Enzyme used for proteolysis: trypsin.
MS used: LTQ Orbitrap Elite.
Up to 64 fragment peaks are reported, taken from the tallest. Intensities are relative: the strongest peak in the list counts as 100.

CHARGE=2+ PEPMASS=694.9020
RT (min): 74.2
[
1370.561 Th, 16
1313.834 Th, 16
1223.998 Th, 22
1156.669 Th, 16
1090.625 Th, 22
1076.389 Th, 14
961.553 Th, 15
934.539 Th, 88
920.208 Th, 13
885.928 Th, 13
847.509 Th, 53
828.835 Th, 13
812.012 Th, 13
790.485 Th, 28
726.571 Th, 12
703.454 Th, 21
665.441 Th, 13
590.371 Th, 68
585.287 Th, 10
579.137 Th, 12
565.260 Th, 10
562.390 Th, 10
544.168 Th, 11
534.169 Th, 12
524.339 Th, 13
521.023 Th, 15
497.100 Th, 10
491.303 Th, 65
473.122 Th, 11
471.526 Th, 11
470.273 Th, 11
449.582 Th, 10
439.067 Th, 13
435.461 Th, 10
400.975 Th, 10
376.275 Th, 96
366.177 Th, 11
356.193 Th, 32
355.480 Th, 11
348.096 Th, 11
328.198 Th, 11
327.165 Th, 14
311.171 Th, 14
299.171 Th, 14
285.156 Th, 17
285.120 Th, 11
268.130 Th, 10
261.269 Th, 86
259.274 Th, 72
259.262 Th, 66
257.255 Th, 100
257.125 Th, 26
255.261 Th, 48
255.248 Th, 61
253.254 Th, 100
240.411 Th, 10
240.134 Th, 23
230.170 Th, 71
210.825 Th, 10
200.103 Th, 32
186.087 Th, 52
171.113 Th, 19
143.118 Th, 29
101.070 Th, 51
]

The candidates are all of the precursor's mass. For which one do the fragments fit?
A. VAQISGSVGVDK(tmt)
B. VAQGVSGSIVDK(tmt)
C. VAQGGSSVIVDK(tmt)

The peptide is VAQGVSGSIVDK(tmt) (B).

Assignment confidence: 0.99
Peak annotations:
immonium Q 101.07
a2 143.12
b2 171.11
intact tag 230.17
internal AQG 257.13
internal QGV 285.16
b3 299.17
a4 328.20
b4 356.19
y1 376.28
y2 491.30
y3 590.37
y4 703.45
y5 790.49
y6 847.51
y7 934.54
y9 1090.63